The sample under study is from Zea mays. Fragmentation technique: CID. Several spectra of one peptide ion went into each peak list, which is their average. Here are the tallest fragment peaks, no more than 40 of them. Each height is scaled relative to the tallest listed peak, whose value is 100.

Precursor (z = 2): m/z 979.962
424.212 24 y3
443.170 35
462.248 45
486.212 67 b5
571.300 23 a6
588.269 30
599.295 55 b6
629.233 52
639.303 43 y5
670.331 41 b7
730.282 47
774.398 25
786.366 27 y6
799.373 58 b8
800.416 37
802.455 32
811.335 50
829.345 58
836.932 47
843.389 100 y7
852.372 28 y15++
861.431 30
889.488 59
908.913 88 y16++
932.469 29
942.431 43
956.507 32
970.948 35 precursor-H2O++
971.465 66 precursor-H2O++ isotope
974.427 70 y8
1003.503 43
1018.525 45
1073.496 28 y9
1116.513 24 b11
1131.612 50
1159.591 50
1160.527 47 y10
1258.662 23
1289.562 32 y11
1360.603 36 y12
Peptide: AAIN[Deamidated]DIAESVMGFNTNYK
P(correct): 99%
Could also be: none
Calculated monoisotopic mass: 1957.9091 Da
Bond coverage: 12 of 17
Residues the ladder does not order: N4-D5, N14-T15, N16-K18